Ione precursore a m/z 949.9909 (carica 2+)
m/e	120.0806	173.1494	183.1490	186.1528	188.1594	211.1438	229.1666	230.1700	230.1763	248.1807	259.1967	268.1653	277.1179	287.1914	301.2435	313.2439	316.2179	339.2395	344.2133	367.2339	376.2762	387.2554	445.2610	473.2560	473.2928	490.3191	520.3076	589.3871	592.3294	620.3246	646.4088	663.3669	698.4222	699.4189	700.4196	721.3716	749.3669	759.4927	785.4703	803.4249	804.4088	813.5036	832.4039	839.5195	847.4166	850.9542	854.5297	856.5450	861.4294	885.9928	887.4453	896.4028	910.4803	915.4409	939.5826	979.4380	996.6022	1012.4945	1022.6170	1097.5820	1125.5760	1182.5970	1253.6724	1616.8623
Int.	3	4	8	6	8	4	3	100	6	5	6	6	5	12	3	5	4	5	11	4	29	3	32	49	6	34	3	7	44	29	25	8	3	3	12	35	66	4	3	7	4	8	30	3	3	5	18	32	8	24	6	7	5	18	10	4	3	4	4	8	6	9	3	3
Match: [+229.1629]-GGEFEM[+15.9949]M[+15.9949]PLGVNK[+229.1629]
Reliability: 99%
Calculated monoisotopic mass: 1897.9684 Da
Share of listed intensity explained: 73%
From protein: Murinoglobulin-1 (Mug1, Q03626)
Residues the ladder does not order: none
Peak labels: imm(F) = 120.08; int. PL-28 = 183.15; int. PL = 211.14; intact tag = 230.17; a1 = 259.20; int. PLG = 268.17; int. EF = 277.12; b1 = 287.19; a2 = 316.22; b2 = 344.21; int. PLGV = 367.23; y1 = 376.28; a3 = 445.26; b3 = 473.26; y2-17 = 473.29; y2 = 490.32; y3 = 589.39; a4 = 592.33; b4 = 620.32; y4 = 646.41; a5 = 721.37; b5 = 749.37; y5 = 759.49; b6-64 = 832.40; y6-17 = 839.52; y6 = 856.55; b6 = 896.40; y7-64 = 939.58; b7-64 = 979.44

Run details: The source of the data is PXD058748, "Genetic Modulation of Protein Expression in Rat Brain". The biological material was derived from Rattus norvegicus. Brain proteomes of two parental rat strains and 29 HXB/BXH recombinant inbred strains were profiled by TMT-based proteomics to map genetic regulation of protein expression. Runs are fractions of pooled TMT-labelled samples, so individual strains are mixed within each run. Recorded for this sample: material: whole brain. The enzyme used for digestion was trypsin. The mass spectrometer used was Orbitrap Fusion, with HCD as the fragmentation method.